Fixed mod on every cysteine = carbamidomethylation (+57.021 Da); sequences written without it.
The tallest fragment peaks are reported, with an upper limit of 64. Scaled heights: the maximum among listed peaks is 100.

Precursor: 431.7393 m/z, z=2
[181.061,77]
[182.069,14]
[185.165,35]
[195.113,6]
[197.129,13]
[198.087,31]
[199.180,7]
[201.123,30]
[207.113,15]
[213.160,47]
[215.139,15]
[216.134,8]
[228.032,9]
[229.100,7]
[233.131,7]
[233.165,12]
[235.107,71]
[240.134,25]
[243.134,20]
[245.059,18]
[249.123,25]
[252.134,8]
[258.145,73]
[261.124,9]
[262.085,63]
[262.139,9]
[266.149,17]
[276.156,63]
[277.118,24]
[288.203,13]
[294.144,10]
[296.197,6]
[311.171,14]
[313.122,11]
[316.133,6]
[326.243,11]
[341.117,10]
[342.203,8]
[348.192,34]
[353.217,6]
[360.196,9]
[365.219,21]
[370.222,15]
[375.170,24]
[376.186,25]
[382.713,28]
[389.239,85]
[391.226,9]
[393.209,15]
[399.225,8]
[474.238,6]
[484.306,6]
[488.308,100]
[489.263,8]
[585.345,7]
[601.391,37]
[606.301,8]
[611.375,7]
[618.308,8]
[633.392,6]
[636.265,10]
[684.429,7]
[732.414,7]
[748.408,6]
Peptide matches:
1. NM(ox)LVLEK - very high, 99%
Elemental formula: C37H67N9O12S
Calculated monoisotopic mass: 861.4630 Da
Mass error: +1.2 ppm
Matched intensity: 41%
Backbone bonds with an ion: 4 of 6
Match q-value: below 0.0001
Protein match: Uncharacterized protein (LMXM_34_3720, E9B6Q0)
Position in protein: 348-354
Species: Leishmania mexicana
Neutral mass: 861.464 Da
Peak assignments:
198.087: b2-CH4SO
245.059: b2-NH3
258.145: y2-H2O
262.085: b2
276.156: y2
311.171: b3-CH4SO
326.243: internal LVL
342.203: internal VLE
360.196: internal M(ox)LV
375.170: b3
389.239: y3
474.238: b4
488.308: y4
601.391: y5
684.429: y6-CH4SO

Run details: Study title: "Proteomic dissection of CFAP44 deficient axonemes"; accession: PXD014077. The sample was taken from Leishmania mexicana MHOM/GT/2001/U1103. Sample details: strain: MHOM/GT/2001/U1103 Cas9 T7; material: flagellar skeletons (axonemes) of promastigotes; genotype: parental (Cas9 T7); extract: detergent- and salt-insoluble flagellar skeleton fraction. The digest was prepared with trypsin. The mass spectrometer used was Q Exactive, with HCD as the fragmentation method.